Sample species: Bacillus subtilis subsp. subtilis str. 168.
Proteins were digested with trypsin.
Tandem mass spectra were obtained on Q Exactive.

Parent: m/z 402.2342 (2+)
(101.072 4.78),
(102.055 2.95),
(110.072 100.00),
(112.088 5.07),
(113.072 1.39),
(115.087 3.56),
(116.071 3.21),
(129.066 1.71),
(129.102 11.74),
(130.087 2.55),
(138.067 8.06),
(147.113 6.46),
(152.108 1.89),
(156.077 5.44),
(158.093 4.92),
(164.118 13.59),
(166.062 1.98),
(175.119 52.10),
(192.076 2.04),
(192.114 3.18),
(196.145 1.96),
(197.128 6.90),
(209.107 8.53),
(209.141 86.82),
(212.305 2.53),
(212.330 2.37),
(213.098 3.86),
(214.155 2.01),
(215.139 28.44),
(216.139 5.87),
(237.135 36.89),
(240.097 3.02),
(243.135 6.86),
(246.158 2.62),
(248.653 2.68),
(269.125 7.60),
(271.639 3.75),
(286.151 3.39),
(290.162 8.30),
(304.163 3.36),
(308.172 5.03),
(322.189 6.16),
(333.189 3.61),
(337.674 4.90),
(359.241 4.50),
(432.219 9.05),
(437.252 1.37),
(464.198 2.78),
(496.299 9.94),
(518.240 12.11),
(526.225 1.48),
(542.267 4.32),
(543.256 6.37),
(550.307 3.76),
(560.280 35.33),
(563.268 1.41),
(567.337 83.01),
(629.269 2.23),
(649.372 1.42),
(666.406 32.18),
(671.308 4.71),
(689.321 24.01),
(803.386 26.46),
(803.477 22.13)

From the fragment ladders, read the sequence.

The precursor ion (m/z 402.2342, charge 2+) has a neutral mass of 802.454 Da.

Start at 19.018 (water plus a proton) and follow the y series from the C-terminus:
y1 175.119: +156.101 = R
y2 246.158: +71.039 = A
y3 359.241: +113.083 = L/I
y4 496.299: +137.058 = H
y5 567.337: +71.038 = A
y6 666.406: +99.069 = V
The whole peptide (MH+) lies 137.06 above the last y ion, matching H

The b series is read from the N-terminus and starts from a proton (1.007):
b2 237.135: +236.128 = a gap that may be H + V (this step gives no order)
b3 308.172: +71.037 = A

The matching peptide is HVAHLAR; 802.456 Da is its calculated mass. Caveat: nothing in these steps tells L from I.

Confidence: 99%
What each peak is: [(110.072, "imm(H)"), (209.141, "a2+"), (567.337, "y5+"), (175.119, "y1+"), (237.135, "b2+"), (666.406, "y6+"), (496.299, "y4+"), (290.162, "b3-H2O+"), (322.189, "AHL internal"), (112.088, "imm(R-NH3)"), (308.172, "b3+"), (158.093, "y1-NH3+"), (359.241, "y3+"), (550.307, "y5-NH3+"), (248.653, "y4++"), (246.158, "y2+"), (649.372, "y6-NH3+")]